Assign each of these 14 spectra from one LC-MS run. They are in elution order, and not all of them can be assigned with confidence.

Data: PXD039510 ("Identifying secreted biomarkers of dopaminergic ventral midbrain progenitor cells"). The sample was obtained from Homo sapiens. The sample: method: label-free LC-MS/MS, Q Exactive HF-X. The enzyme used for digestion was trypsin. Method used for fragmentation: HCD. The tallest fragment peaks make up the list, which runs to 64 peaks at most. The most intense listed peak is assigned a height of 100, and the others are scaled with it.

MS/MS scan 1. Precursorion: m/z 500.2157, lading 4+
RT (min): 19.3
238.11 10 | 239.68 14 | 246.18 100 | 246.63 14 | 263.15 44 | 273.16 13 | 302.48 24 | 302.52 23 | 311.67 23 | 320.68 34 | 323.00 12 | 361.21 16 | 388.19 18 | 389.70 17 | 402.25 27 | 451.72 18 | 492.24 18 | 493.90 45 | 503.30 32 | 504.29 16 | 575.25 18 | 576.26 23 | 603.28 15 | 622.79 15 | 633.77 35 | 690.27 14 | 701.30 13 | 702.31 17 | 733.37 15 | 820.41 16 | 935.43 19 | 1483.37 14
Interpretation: SGKN[+0.9840]SQEDSEDSEDKDVK (fairly high, 95%)
Source protein: Nuclear ubiquitous casein and cyclin-dependent kinase substrate 1 (NUCKS1, Q9H1E3)
Organism: Homo sapiens
Peak labels:
  246.18 y2
  361.21 y3
  733.37 y6
  820.41 y7
  935.43 y8
  576.26 y10(2+)
  633.77 y11(2+)
  273.16 b3
  388.19 b4
  238.11 b5(2+)
  603.28 b6

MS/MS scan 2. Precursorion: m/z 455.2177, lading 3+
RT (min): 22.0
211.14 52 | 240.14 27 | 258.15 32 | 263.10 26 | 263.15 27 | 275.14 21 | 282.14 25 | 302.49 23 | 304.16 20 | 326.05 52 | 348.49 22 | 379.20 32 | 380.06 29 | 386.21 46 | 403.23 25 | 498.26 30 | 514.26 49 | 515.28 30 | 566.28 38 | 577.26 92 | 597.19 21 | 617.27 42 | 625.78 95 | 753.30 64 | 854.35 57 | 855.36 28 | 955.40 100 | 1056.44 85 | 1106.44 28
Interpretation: LPPTTTC[+119.0041]QQQK (fairly high, 90%)
Source protein: Complement factor B (CFB, P00751)
Organism: Homo sapiens
Peak labels:
  403.23 y3
  753.30 y5
  854.35 y6
  955.40 y7
  1056.44 y8
  577.26 y9(2+)
  625.78 y10(2+)
  211.14 b2
  258.15 y2-17
  386.21 y3-17
  514.26 y4-17
  617.27 y10-17(2+)
  498.26 int(PPTTT)

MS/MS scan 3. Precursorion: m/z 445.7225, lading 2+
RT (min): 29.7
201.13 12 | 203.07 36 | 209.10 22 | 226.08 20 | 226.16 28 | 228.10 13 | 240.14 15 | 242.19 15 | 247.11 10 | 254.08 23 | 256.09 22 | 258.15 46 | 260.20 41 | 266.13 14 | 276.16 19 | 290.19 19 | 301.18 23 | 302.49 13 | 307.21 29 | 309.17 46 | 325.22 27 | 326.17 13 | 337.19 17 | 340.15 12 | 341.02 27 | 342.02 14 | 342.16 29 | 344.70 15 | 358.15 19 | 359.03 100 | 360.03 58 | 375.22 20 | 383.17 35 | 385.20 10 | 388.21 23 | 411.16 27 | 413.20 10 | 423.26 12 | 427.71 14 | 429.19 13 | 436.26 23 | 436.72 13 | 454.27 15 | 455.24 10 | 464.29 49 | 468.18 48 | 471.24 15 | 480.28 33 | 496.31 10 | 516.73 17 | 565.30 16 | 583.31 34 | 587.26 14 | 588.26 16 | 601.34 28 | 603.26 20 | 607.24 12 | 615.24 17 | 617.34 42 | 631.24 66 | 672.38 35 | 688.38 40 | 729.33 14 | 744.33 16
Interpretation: unknown

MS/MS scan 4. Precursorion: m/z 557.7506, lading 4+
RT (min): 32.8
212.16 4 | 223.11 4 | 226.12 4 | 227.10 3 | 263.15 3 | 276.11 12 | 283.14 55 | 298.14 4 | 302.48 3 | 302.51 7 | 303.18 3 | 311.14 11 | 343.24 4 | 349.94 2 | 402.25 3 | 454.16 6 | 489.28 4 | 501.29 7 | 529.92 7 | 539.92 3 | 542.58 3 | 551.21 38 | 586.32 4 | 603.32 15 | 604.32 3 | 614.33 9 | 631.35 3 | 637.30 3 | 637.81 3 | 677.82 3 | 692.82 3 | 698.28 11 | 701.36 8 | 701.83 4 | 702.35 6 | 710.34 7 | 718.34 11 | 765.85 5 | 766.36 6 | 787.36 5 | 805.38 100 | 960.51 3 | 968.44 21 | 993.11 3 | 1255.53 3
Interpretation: RSEQLKEESEGEQFPGC[+119.0041]R (low, 40%)
Peak labels:
  454.16 y3
  551.21 y4
  276.11 y4(2+)
  698.28 y5
  614.33 b5
  637.30 b11(2+)
  701.83 b12(2+)
  765.85 b13(2+)
  692.82 b12-18(2+)

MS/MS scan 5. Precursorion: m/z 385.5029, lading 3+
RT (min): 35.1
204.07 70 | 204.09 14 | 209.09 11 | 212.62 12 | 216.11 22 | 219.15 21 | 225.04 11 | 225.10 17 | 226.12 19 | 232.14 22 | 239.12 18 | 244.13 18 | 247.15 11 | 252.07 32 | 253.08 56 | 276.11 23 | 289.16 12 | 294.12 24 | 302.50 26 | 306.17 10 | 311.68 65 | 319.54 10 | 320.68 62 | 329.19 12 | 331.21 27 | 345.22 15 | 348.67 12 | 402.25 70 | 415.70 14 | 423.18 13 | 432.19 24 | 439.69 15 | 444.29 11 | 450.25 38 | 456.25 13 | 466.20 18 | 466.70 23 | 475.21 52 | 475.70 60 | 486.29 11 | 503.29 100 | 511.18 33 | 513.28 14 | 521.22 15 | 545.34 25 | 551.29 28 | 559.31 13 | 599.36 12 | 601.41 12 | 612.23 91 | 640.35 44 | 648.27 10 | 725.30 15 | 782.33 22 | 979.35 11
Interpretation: DGVTGITC[+119.0041]NR (low, 40%)
Peak labels:
  289.16 y2
  511.18 y3
  612.23 y4
  782.33 y6
  244.13 a3

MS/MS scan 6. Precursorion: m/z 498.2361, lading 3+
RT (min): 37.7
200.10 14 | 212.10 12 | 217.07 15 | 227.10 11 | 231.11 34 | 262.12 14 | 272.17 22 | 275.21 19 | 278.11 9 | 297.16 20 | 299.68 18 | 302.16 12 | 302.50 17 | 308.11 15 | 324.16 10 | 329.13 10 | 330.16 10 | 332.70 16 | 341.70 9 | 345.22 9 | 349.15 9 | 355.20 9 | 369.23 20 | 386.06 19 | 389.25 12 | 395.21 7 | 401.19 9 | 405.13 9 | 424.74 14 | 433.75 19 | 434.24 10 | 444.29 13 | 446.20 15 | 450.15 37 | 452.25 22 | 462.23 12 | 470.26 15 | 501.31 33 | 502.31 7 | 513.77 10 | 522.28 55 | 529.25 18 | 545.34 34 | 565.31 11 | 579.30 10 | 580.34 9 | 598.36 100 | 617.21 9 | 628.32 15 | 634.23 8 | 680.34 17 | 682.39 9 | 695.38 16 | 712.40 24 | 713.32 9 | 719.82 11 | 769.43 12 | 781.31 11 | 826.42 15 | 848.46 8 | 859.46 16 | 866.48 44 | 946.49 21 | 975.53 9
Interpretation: C[+119.0041]LNPSFNPPEKK (fairly high, 85%)
Source protein: Follistatin-related protein 1 (FSTL1, Q12841)
Organism: Homo sapiens
Peak labels:
  275.21 y2
  501.31 y4
  598.36 y5
  299.68 y5(2+)
  712.40 y6
  859.46 y7
  946.49 y8
  522.28 y9(2+)
  579.30 y10(2+)
  450.15 b3
  634.23 b5
  781.31 b6
  580.34 y5-18
  695.38 y6-17
  513.77 y9-17(2+)
  617.21 b5-17
  308.11 a2
  324.16 int(PPE)
  349.15 int(SFN)
  355.20 int(PEK)
  446.20 int(NPSF)
  452.25 int(PPEK)

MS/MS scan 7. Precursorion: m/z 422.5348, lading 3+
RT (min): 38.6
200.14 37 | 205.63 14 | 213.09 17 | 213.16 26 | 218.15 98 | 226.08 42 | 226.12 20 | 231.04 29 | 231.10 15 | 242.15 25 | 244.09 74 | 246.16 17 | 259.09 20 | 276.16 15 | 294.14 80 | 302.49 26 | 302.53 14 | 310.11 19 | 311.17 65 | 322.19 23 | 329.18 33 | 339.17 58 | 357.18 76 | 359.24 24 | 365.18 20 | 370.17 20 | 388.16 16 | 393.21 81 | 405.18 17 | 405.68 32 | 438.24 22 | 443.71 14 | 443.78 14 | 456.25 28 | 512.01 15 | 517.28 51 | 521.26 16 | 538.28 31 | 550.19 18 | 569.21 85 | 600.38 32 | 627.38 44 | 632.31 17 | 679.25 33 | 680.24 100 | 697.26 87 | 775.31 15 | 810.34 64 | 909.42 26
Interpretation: ENIVIQC[+119.0041]EAK (fairly high, 90%)
Source protein: Neuronal cell adhesion molecule (NRCAM, Q92823)
Organism: Homo sapiens
Peak labels:
  218.15 y2
  569.21 y4
  697.26 y5
  810.34 y6
  405.68 y6(2+)
  909.42 y7
  244.09 b2
  357.18 b3
  456.25 b4
  200.14 y2-18
  679.25 y5-18
  680.24 y5-17
  226.08 b2-18
  339.17 b3-18
  438.24 b4-18
  329.18 a3
  213.16 int(IV)
  242.15 int(IQ)

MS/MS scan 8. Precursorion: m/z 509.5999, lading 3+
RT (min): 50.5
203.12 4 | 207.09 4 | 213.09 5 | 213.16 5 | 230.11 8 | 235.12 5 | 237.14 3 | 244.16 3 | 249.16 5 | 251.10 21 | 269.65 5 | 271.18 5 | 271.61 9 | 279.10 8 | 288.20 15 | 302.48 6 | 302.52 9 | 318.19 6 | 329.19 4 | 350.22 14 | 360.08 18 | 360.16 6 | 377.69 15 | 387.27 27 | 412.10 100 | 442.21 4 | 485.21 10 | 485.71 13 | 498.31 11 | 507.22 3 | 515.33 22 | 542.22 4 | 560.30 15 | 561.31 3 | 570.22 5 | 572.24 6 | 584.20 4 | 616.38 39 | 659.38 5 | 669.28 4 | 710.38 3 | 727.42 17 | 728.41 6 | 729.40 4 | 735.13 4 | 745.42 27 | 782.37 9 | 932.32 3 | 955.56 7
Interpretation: LVHC[+119.0041]PIETQVLR (fairly high, 90%)
Source protein: Retinoic acid receptor responder protein 2 (RARRES2, Q99969)
Organism: Homo sapiens
Peak labels:
  288.20 y2
  387.27 y3
  515.33 y4
  616.38 y5
  745.42 y6
  955.56 y8
  213.16 b2
  350.22 b3
  572.24 b4
  669.28 b5
  782.37 b6
  271.18 y2-17
  498.31 y4-17
  727.42 y6-18

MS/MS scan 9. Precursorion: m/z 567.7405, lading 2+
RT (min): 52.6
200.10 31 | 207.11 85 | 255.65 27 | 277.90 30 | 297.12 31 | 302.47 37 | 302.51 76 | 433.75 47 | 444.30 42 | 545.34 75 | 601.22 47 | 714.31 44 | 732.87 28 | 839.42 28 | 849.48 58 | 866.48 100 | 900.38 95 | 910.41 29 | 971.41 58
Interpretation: YAGEIC[+119.0041]GFR (fairly high, 85%)
Source protein: Calsyntenin-3 (CLSTN3, Q9BQT9)
Organism: Homo sapiens
Peak labels:
  601.22 y4
  714.31 y5
  900.38 y7
  971.41 y8
  207.11 a2

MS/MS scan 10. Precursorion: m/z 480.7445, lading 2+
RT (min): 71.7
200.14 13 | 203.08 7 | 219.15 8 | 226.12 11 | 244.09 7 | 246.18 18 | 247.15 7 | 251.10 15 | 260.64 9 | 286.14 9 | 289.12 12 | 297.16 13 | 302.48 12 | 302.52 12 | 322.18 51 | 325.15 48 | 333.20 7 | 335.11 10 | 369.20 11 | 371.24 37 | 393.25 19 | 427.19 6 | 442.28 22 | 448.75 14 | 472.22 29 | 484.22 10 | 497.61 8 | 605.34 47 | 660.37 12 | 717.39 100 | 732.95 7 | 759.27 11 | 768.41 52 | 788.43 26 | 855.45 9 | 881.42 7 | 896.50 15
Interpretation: DGAGD[-18.0106]VAFVK (fairly high, 85%)
Source protein: Serotransferrin (TF, P02787)
Organism: Homo sapiens
Peak labels:
  246.18 y2
  393.25 y3
  660.37 y6
  717.39 y7
  788.43 y8
  244.09 b3
  322.18 y6-17(2+)
  325.15 int(AGD[-18.0106]V)

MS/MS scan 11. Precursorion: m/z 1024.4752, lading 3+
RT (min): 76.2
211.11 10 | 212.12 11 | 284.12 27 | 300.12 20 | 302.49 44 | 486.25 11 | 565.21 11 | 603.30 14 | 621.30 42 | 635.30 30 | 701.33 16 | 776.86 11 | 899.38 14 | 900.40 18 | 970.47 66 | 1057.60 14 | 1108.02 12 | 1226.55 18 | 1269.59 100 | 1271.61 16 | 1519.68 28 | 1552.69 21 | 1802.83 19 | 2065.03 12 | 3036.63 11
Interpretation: GPP[+15.9949]GPAGAP[+15.9949]GPQGFQGNPGEP[+15.9949]GEP[+15.9949]GVSGPMGPR (very low, 30%)
Peak labels:
  701.33 y7
  970.47 y10
  1269.59 y13
  635.30 y13(2+)
  1552.69 y16
  776.86 y16(2+)
  621.30 b8
  1519.68 b17
  1802.83 b20
  603.30 b8-18
  211.11 int(PP[+15.9949])
  284.12 int(PGE)
  300.12 int(GEP[+15.9949])

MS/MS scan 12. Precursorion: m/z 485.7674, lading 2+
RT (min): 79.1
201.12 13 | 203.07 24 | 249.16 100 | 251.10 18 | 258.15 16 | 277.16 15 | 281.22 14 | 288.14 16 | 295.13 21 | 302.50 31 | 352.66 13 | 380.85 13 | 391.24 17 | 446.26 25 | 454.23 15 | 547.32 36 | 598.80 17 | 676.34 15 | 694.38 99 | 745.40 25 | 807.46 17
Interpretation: YLFTGLEK (high, 99%)
Source protein: Netrin receptor DCC (DCC, P43146)
Organism: Homo sapiens
Peak labels:
  446.26 y4
  694.38 y6
  807.46 y7
  277.16 b2
  258.15 y2-18
  249.16 a2

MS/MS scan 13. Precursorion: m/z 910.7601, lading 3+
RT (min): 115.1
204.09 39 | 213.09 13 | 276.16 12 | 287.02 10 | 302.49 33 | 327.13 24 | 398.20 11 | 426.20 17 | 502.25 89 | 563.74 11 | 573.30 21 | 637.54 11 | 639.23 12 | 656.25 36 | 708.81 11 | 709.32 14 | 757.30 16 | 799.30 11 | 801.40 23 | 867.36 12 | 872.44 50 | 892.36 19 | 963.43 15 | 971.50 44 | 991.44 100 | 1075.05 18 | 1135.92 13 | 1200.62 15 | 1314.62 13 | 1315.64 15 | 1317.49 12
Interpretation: KGEQC[+119.0041]NIVPDNVDDIVADLAPEEK (very low, 35%)
Peak labels:
  276.16 y2
  502.25 y4
  573.30 y5
  801.40 y7
  872.44 y8
  971.50 y9
  1314.62 y12
  892.36 b7
  991.44 b8
  708.81 b12(2+)
  426.20 b4-17
  213.09 int(PD)
  327.13 int(PDN)
  656.25 int(PDNVDD)

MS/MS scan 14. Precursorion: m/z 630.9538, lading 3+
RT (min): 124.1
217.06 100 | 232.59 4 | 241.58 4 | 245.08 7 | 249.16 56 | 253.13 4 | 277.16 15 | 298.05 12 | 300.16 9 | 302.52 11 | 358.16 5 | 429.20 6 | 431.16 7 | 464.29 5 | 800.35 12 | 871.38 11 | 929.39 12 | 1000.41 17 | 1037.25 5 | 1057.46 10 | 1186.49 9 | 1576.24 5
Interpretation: YIALDEWAGC[+305.0682]FGIK (low, 40%)
Peak labels:
  464.29 y4
  929.39 y6
  1000.41 y7
  1186.49 y8
  277.16 b2
  249.16 a2
  300.16 int(ALD)
  358.16 int(LDE)
  429.20 int(ALDE)
  431.16 int(DEW)